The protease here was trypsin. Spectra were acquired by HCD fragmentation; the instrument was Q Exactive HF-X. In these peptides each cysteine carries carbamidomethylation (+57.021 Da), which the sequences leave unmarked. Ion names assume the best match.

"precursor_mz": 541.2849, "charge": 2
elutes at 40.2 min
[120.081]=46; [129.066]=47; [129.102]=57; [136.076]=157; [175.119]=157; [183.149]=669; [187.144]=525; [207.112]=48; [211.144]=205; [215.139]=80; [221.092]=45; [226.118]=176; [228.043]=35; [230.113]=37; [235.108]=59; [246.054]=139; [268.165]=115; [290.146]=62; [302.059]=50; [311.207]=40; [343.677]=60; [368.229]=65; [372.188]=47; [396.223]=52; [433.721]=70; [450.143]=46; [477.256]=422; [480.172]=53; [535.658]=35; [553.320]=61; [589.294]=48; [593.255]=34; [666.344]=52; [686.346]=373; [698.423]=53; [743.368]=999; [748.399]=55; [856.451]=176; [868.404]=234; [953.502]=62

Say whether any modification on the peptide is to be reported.
No, none to report.

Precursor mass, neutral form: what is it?
From (m/z − 1.00728) × 2 we get 1080.555 Da.

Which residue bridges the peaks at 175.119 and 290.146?
They sit 115.027 apart, and that matches aspartate (D) (residue mass 115.027).

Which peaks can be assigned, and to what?
175.119  y1
290.146  y2
589.294  y5
686.346  y6
343.677  y6^2
743.368  y7
372.188  y7^2
856.451  y8
953.502  y9
477.256  y9^2
129.066  b2
226.118  b3
396.223  b5
368.229  a5
183.149  int(PI-CO)
211.144  int(PI)
268.165  int(PIG)

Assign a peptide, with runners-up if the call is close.
GAPIGPGLEDR (0.99)

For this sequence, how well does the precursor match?
The error is -1.0 ppm, given a calculated m/z of 541.2855.

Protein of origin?
malate synthase (A0A0F7SWV3), residues 350 to 360 (shared; other genes: 1).

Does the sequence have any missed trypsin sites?
No missed sites.

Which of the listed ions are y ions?
y1, y2, y5, y6, y7, y8 and y9.